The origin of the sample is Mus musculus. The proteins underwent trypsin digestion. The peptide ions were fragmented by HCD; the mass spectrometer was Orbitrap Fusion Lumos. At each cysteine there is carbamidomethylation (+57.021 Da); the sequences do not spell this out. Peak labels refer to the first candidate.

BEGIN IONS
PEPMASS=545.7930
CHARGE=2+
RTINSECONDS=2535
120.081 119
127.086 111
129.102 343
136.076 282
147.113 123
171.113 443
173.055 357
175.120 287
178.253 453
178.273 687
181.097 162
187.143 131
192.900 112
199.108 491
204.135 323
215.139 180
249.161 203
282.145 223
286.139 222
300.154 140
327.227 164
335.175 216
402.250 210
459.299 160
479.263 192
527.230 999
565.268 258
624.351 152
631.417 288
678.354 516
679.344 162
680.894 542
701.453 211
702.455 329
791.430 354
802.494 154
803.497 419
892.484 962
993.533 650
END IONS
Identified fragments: 147.11 [y1]; 204.14 [y2]; 335.18 [y3]; 565.27 [y5]; 678.35 [y6]; 791.43 [y7]; 892.48 [y8]; 993.53 [y9]; 199.11 [b2]; 300.15 [b3]; 129.10 [y1-H2O]; 181.10 [b2-H2O]; 282.15 [b3-H2O]; 171.11 [a2]
Peptide call: PTTLIETMGK
Probability: 99%
PTMs: none
Elemental formula: C47H83N11O16S
Calculated monoisotopic mass: 1089.5740 Da
Error: -2.3 ppm
Intensity explained: 42%
Order taken from the database: E6-T7